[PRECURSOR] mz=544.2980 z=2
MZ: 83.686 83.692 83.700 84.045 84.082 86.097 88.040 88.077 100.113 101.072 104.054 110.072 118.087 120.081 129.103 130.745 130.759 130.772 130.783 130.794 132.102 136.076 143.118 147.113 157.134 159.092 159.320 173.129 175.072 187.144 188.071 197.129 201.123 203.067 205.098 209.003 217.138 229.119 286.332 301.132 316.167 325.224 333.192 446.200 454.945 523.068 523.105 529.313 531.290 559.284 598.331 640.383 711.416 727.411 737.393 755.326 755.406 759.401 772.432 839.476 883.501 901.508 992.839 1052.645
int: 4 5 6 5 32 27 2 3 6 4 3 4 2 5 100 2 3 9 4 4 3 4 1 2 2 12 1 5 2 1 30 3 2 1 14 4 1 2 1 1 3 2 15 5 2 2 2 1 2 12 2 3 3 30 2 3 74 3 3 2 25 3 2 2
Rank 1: DSSRLPVKW (99%)
Theoretical neutral mass: 1086.5822 Da
Precursor mass error: -0.7 ppm
Bond coverage: 5 of 8
Precursor neutral mass: 1086.581 Da
Residues whose order the peaks leave open: D1-S2, S3-R4, P6-V7
Fragment assignments: 84.082 is immonium K-17 | 86.097 is immonium L/I | 88.040 is a1 | 159.092 is immonium W | 175.072 is a2 | 203.067 is b2 | 205.098 is y1 | 316.167 is y2-17 | 325.224 is int PVK | 333.192 is y2 | 446.200 is b4 | 529.313 is y4 | 531.290 is a5 | 559.284 is b5 | 727.411 is a7 | 737.393 is b7-18 | 755.406 is b7 | 883.501 is b8

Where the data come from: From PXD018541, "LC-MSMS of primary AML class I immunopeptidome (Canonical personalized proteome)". Taxonomy: Homo sapiens. The sample: material: leukemic blasts; clinical group: acute myeloid leukemia; extract: MHC class I peptides. Digestion enzyme: none used. Data acquired on Q Exactive HF.